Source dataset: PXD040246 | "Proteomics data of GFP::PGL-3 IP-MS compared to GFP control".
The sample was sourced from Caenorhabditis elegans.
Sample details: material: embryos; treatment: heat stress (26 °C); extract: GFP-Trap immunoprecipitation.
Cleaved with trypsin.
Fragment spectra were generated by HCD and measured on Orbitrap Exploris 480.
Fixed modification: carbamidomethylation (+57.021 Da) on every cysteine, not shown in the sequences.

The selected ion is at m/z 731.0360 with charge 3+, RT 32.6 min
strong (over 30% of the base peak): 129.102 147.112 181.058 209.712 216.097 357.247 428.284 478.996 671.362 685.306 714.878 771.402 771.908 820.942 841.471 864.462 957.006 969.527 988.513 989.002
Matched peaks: 216.097 b2; 671.362 y7; 841.471 y9; 988.513 y19++; 771.908 y15++ isotope; 357.247 y3; 969.527 y10; 428.284 y4; 147.112 y1; 129.102 y1-H2O; 864.462 y17++; 771.402 y15++; 820.942 y16++
Possible sequences:
1. SQTM[Oxidation]SVLSEDKQGLGADAPIK (prob. 0.99)
Mods: oxidation on M4 | Elemental formula: C91H155N25O35S | Matched intensity: 71% | Organism: Caenorhabditis elegans | Observed mass: 2190.086 Da